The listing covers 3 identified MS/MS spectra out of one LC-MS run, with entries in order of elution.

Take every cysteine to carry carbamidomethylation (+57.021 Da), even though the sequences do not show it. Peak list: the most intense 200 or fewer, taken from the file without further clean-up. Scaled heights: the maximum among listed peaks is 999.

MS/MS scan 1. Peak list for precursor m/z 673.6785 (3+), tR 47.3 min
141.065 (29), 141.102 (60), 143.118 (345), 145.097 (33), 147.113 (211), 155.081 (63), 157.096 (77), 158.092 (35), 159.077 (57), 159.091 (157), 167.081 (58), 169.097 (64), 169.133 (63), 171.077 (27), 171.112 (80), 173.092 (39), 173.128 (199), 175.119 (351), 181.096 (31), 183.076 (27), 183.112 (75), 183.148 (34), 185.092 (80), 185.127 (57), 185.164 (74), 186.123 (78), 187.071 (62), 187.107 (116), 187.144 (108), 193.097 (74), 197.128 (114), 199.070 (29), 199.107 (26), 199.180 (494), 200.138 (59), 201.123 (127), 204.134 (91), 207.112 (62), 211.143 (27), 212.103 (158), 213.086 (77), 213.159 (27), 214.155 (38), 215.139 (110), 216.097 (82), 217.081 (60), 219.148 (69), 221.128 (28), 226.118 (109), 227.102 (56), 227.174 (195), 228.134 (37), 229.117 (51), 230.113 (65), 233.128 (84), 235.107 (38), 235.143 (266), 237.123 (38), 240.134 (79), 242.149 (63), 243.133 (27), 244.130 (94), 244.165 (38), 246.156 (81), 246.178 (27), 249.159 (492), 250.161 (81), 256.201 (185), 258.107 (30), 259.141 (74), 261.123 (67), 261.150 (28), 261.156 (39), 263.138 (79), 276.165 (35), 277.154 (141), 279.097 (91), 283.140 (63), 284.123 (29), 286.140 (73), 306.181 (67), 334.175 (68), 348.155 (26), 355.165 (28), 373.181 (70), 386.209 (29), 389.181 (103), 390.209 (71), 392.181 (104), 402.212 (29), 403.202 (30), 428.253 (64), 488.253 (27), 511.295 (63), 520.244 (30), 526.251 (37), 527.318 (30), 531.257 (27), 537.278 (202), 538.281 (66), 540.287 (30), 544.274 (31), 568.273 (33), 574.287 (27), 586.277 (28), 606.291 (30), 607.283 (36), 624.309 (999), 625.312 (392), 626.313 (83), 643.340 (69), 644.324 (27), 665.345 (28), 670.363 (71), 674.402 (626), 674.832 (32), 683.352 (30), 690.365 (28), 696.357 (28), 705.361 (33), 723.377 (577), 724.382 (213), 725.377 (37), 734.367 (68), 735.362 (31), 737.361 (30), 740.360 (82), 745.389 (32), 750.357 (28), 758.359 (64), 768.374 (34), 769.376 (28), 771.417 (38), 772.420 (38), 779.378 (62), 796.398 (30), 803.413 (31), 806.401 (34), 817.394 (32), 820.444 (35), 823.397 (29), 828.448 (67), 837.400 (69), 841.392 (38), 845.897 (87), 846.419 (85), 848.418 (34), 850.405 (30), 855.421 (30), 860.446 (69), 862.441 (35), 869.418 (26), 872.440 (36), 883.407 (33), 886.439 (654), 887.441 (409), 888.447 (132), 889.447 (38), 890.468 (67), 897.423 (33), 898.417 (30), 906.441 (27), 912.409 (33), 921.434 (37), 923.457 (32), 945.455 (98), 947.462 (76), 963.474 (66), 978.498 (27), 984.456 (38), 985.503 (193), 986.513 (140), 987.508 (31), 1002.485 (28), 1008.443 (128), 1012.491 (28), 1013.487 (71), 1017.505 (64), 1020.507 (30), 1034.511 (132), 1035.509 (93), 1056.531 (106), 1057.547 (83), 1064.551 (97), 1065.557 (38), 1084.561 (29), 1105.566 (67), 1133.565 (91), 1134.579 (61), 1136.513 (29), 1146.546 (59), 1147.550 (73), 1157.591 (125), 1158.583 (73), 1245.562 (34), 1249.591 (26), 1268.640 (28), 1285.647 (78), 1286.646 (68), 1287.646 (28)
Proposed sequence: IYDVDKQTAVYVSFNTR - 99%
Mods: none
Intensity explained: 37%
From protein: Uncharacterized protein (PTTT1_LOCUS10215, A0A8J9SY60)
Peak identities: y1 (175.119); y2 (276.165); y3 (390.209); y4 (537.278); y5 (624.309); y6 (723.377); y7 (886.439); y8 (985.503); y10 (1157.591); y11 (1285.647); b2 (277.154); b3 (392.181); b6 (734.367); b8 (963.474); b9 (1034.511); y1-NH3 (158.092); y3-NH3 (373.181); y5-NH3 (607.283); y6-H2O (705.361); y7-NH3 (869.418); b2-H2O (259.141); b14-H2O²⁺ (806.401); a2 (249.159); int. AVY (334.175); a2 iso1 (250.161); y4 iso1 (538.281); y5 iso1 (625.312); y5 iso2 (626.313); y6 iso1 (724.382); y7 iso1 (887.441); y7 iso2 (888.447); y7 iso3 (889.447); y8 iso1 (986.513); y8 iso2 (987.508); b9 iso1 (1035.509); y11 iso1 (1286.646); y11 iso2 (1287.646)

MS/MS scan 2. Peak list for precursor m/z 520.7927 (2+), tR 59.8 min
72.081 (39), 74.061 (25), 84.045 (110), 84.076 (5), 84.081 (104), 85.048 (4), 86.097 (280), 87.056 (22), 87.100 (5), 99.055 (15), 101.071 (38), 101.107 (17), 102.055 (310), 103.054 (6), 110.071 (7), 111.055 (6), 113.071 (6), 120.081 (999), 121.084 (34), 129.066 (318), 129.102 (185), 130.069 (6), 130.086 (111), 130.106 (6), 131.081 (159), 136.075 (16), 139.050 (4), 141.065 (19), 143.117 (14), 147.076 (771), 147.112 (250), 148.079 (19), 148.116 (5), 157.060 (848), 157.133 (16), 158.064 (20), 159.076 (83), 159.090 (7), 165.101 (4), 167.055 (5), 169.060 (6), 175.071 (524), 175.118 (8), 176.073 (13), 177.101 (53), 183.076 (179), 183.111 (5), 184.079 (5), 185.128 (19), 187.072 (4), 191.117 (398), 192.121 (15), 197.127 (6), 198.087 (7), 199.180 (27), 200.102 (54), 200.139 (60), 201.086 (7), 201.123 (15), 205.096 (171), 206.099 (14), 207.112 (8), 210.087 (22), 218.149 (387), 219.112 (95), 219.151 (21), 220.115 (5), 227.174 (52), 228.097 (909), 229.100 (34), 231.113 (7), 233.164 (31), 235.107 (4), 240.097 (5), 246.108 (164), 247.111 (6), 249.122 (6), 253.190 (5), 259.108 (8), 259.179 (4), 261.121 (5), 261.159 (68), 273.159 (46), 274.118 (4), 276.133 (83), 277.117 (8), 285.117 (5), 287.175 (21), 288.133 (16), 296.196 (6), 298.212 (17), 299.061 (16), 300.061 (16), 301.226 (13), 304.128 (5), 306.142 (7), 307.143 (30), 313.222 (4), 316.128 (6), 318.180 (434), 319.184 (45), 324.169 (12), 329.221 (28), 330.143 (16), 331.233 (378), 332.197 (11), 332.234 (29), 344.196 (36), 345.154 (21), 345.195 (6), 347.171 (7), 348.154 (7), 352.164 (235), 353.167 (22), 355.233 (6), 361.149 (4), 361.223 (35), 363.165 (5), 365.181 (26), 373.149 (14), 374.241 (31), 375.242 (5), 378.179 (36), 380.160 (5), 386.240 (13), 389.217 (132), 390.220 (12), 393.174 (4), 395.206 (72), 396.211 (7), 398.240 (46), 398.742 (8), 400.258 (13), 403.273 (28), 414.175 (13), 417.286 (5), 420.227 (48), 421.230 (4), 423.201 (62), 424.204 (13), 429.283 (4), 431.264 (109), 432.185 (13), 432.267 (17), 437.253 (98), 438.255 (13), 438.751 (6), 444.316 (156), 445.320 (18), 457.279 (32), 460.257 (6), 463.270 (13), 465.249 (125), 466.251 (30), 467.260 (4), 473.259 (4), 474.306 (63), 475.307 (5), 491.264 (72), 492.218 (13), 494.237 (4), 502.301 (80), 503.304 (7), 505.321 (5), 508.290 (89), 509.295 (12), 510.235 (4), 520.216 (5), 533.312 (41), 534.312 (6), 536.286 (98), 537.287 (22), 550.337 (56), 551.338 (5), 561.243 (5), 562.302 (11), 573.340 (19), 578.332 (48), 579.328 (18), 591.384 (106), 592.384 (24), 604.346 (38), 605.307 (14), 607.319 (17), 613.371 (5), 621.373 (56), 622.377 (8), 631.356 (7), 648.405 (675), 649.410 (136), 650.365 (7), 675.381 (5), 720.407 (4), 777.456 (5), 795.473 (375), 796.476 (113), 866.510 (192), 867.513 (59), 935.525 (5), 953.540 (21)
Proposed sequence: SSAFGFLLAK - 99%
Mods: none
Intensity explained: 77%
From protein: Bile acid:sodium symporter family protein (PTTT1_LOCUS54891, A0A8J9XAR6)
Peak identities: y1 (147.112); y2 (218.149); y3 (331.233); y4 (444.316); y5 (591.384); y5²⁺ (296.196); y6 (648.405); y7 (795.473); y7²⁺ (398.240); y8 (866.510); y9 (953.540); b2 (175.071); b3 (246.108); b4 (393.174); y1-H2O (129.102); y1-NH3 (130.086); y2-H2O (200.139); y2-NH3 (201.123); y3-H2O (313.222); y9-H2O (935.525); b2-H2O (157.060); b3-H2O (228.097); b5-H2O (432.185); a2 (147.076); a4 (365.181); int. SA-CO (131.081); int. SA-H2O (141.065); int. LA-CO (157.133); int. SA (159.076); int. FG-CO (177.101); int. LA (185.128); int. AF-CO (191.117); int. LL-CO (199.180); int. FG (205.096); int. AF (219.112); int. LL (227.174); int. FL-CO (233.164); int. FL (261.159); int. AFG (276.133); int. SAF-H2O (288.133); int. LLA (298.212); int. SAF (306.142); int. GFL (318.180); int. FGF (352.164); int. SAFG (363.165); int. FLL (374.241); int. AFGF (423.201); int. GFLL (431.264); int. FGFL (465.249); immonium K-NH3 (84.081); immonium L/I (86.097); immonium K (101.107); immonium F (120.081); immonium L/I iso1 (87.100); immonium F iso1 (121.084); y1-H2O iso1 (130.106); a2 iso1 (148.079); y1 iso1 (148.116); b2-H2O iso1 (158.064); b2 iso1 (176.073); int. AF-CO iso1 (192.121); int. FG iso1 (206.099); y2 iso1 (219.151); int. AF iso1 (220.115); b3-H2O iso1 (229.100); b3 iso1 (247.111); int. GFL iso1 (319.184); y3 iso1 (332.234); int. FGF iso1 (353.167); int. FLL iso1 (375.242); y7²⁺ iso1 (398.742); int. AFGF iso1 (424.204); int. GFLL iso1 (432.267); y4 iso1 (445.320); int. FGFL iso1 (466.251); y5 iso1 (592.384); y6 iso1 (649.410); y7 iso1 (796.476); y8 iso1 (867.513)

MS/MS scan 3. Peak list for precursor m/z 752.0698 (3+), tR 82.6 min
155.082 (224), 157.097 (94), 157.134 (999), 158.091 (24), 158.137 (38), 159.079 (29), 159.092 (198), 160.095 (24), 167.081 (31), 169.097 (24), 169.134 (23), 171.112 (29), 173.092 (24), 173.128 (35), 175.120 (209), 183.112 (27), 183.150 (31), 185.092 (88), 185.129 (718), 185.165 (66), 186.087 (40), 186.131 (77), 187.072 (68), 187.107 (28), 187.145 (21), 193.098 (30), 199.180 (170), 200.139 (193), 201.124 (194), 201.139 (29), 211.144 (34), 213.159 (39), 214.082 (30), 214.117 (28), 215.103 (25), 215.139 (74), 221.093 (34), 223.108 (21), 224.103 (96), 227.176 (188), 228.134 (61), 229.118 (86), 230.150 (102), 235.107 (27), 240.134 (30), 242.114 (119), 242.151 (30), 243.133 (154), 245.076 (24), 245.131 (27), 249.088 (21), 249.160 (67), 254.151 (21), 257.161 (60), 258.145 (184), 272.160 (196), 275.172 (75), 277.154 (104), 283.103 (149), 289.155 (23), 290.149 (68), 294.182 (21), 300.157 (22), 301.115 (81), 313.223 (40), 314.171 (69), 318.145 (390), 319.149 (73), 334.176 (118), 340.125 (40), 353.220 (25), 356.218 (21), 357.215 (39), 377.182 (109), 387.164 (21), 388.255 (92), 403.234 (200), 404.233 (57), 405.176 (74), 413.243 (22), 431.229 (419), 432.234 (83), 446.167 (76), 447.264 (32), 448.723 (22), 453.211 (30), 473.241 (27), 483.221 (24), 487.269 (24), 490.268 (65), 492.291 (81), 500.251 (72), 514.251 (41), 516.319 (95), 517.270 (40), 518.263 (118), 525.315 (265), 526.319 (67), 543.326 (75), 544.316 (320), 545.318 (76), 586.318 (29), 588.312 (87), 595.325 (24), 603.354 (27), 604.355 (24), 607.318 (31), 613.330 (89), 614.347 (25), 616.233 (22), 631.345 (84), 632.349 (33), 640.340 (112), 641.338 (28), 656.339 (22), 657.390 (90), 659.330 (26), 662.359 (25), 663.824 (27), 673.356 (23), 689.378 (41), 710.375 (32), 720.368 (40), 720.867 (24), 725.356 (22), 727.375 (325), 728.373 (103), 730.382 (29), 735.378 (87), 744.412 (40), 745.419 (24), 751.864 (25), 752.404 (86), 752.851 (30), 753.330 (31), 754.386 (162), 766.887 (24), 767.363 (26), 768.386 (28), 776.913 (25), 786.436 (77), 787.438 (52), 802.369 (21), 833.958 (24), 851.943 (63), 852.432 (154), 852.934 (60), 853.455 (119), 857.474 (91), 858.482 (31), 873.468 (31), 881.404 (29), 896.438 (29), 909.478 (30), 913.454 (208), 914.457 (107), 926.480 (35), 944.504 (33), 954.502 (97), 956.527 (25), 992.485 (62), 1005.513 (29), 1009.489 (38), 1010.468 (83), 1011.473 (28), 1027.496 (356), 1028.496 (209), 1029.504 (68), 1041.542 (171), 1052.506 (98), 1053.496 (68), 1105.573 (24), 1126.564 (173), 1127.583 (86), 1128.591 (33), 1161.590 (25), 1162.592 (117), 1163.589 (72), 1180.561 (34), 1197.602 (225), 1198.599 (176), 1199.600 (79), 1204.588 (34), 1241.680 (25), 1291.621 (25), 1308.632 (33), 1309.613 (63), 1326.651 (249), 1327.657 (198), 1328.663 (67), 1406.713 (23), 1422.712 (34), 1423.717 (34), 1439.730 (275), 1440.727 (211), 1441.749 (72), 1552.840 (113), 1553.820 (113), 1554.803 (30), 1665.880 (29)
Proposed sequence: ALSPGYLIIEAVNWSDHLQK - 99%
Mods: none
Intensity explained: 61%
From protein: Apyrase (PHATRDRAFT_14301, B7G4G2)
Peak identities: y2 (275.172); y3 (388.255); y4 (525.315); y5 (640.340); y6 (727.375); y7 (913.454); y8 (1027.496); y8²⁺ (514.251); y9 (1126.564); y10 (1197.602); y11 (1326.651); y11²⁺ (663.824); y12 (1439.730); y12²⁺ (720.368); y13²⁺ (776.913); b2 (185.129); b3 (272.160); y2-H2O (257.161); y2-NH3 (258.145); y8-H2O (1009.489); y8-NH3 (1010.468); y11-H2O (1308.632); y11-NH3 (1309.613); y12-NH3 (1422.712); b3-H2O (254.151); a2 (157.134); int. PG (155.082); int. SP-CO (157.097); int. SP-H2O (167.081); int. AV (171.112); int. LS-CO (173.128); int. LS-H2O (183.112); int. SP (185.092); int. GY-CO (193.098); int. LI-CO (199.180); int. LS (201.124); int. VN (214.117); int. IE-CO (215.139); int. GY (221.093); int. SPG-H2O (224.103); int. LI (227.176); int. SPG (242.114); int. LQ (242.151); int. IE (243.133); int. YL-CO (249.160); int. YL (277.154); int. EAV (300.157); int. IEA (314.171); int. PGY (318.145); int. GYL (334.176); int. SDH (340.125); int. IIE (356.218); int. SPGY (405.176); int. IEAV (413.243); int. PGYL (431.229); int. SDHL (453.211); int. PGYLI (544.316); immonium W (159.092); a2 iso1 (158.137); immonium W iso1 (160.095); b2 iso1 (186.131); int. PGY iso1 (319.149); int. PGYL iso1 (432.234); y4 iso1 (526.319); int. PGYLI iso1 (545.318); y5 iso1 (641.338); y12²⁺ iso1 (720.867); y6 iso1 (728.373); y7 iso1 (914.457); y8-NH3 iso1 (1011.473); y8 iso1 (1028.496); y8 iso2 (1029.504); y10 iso1 (1198.599); y10 iso2 (1199.600); y11 iso1 (1327.657); y11 iso2 (1328.663); y12-NH3 iso1 (1423.717); y12 iso1 (1440.727)

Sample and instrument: Species sampled: Phaeodactylum tricornutum. Experimental condition: material: cells. Cleavage enzyme: trypsin. The mass spectrometer was Q Exactive Plus.